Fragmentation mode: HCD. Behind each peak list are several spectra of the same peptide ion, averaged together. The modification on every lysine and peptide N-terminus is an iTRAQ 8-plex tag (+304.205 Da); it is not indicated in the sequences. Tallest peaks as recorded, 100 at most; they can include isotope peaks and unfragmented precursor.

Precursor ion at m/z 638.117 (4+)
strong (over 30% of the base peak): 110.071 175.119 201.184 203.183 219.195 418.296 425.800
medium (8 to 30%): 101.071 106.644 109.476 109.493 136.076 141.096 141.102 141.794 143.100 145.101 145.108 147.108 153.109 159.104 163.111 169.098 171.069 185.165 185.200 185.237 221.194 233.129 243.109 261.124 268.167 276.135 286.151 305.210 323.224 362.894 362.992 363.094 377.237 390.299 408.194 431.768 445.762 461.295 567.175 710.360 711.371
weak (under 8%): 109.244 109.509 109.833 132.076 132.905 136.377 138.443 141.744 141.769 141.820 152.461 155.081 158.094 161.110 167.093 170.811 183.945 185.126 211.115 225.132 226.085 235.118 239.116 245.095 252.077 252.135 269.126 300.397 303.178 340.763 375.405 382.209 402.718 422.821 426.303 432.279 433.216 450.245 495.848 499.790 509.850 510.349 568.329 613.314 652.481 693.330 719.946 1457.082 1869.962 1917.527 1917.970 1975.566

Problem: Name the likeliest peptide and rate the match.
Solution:
1) IKPAVNQIETHPYFQR (0.99)

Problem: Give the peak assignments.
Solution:
101.071,imm Q
110.071,imm H
136.076,imm Y
158.094,y1-NH3
175.119,y1
268.167,internal PAV
286.151,y2-NH3
303.178,y2
305.210,tag ion
382.209,internal PAVN
390.299,a1
408.194,internal PYF
418.296,b1
425.800,b2 2+
426.303,b2 2+ isotope
433.216,y3-NH3
450.245,y3
509.850,b4 2+
510.349,b4 2+ isotope
613.314,y4
693.330,y5-NH3
710.360,y5
711.371,y5 isotope

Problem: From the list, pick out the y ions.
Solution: y1, y2, y3, y4 and y5.

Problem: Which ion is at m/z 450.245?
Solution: For m/z 450.245, the assignment is y3: the last 3 residues (FQR), charge 1+.